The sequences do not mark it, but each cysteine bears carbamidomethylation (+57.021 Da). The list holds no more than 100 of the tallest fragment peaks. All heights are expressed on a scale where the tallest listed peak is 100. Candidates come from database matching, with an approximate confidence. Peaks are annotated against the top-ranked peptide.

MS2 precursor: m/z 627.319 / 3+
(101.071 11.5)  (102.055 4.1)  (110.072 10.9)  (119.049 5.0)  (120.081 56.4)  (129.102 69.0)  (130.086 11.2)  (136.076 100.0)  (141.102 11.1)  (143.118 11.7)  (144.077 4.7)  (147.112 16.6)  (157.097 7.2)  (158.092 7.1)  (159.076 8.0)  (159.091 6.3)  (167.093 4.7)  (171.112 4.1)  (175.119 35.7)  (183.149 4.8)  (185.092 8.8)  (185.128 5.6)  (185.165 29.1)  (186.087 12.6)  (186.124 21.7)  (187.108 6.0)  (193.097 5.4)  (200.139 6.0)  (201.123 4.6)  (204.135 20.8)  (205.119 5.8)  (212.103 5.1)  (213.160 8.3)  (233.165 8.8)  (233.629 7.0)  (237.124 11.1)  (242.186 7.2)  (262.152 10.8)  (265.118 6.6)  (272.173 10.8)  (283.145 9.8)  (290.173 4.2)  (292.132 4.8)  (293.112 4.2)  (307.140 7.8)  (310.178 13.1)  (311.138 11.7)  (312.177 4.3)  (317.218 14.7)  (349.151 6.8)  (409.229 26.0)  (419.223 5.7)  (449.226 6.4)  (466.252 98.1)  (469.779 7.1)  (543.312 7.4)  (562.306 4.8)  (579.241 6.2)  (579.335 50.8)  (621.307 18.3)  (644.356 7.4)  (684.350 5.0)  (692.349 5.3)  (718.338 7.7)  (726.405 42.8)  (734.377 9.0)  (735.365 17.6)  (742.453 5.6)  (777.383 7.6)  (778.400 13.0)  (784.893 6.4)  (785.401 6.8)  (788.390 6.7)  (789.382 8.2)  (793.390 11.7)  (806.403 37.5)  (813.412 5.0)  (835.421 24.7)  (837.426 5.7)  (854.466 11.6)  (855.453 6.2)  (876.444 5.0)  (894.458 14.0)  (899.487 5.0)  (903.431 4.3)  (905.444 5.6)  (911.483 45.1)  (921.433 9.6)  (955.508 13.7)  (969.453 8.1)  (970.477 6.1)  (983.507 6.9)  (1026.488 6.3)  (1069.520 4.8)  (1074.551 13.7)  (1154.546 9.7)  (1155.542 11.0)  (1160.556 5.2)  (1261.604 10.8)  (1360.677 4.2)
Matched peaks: 101.071: immonium Q; 102.055: immonium E; 110.072: immonium H; 120.081: immonium F; 136.076: immonium Y; 143.118: internal-IG-CO; 158.092: y1-NH3; 171.112: internal-IG; 175.119: y1; 186.087: internal-NA; 201.123: internal-VT; 205.119: y3^2; 233.629: y4^2; 237.124: internal-TY-CO; 265.118: internal-TY; 290.173: y5^2; 293.112: internal-YE; 312.177: y2; 349.151: internal-NAY; 409.229: y3; 419.223: y7-NH3^2; 449.226: y4-NH3; 466.252: y4; 562.306: y5-NH3; 579.335: y5; 718.338: b6-NH3; 726.405: y6; 735.365: b6; 784.893: b14^2; 785.401: b14^2 M+1; 788.390: b7-H2O; 789.382: b7-NH3; 806.403: b7; 854.466: y7; 894.458: y8-NH3; 911.483: y8; 1026.488: b9; 1074.551: y9; 1154.546: b10; 1155.542: b10 M+1
Peptide: KVTYENAYGQFIGPHR
ID confidence: 0.99
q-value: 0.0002; Measured neutral mass: 1878.935 Da; Stretches of unproven order: K1-N6

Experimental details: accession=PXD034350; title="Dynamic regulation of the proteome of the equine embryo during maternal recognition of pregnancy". Source species: Equus caballus. Recorded for this sample: material: embryo (conceptus). Peptides were produced with trypsin as the protease. Measured on Q Exactive HF (HCD).